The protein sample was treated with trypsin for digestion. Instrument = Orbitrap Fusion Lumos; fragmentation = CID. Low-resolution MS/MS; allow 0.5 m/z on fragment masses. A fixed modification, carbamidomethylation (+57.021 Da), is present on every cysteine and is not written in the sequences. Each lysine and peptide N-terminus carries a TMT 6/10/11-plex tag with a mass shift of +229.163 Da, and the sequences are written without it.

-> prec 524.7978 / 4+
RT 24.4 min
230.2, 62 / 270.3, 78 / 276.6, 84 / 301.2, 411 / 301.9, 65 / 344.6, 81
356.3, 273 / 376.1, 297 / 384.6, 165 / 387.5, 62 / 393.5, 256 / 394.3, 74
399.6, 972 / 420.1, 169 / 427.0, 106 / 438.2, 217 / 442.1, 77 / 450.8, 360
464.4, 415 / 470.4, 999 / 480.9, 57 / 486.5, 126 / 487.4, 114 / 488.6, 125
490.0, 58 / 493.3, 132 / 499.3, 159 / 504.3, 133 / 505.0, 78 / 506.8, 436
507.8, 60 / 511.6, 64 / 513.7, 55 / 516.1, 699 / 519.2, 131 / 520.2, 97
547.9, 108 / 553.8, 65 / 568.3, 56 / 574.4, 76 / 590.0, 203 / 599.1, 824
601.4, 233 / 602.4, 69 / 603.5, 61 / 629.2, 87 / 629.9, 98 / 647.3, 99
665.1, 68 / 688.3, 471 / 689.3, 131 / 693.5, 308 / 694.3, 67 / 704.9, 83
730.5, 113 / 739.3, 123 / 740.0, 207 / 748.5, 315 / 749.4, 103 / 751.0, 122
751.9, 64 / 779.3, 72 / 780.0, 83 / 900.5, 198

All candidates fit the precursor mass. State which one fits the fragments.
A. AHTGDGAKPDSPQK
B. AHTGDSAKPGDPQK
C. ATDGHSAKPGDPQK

Answer: A
Matched b and y ions: 28 for A, 19 for B and 14 for C.

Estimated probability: 99%
Peaks accounted for: 270.3 = b3^2, 301.2 = b1, 356.3 = b5^2, 376.1 = y1, 384.6 = b6^2, 399.6 = b8^3, 420.1 = b7^2 or y7^3, 438.2 = b2, 450.8 = y6^2, 470.4 = b10^3, 504.3 = y2, 590.0 = b8-H2O^2, 599.1 = b8^2, 601.4 = y3, 602.4 = y3+i, 629.2 = y7^2, 647.3 = b9^2, 665.1 = y8^2, 688.3 = y4, 689.3 = y4+i, 693.5 = y9^2, 704.9 = b10^2, 739.3 = b11-H2O^2, 748.5 = b11^2, 751.0 = y10^2, 900.5 = y6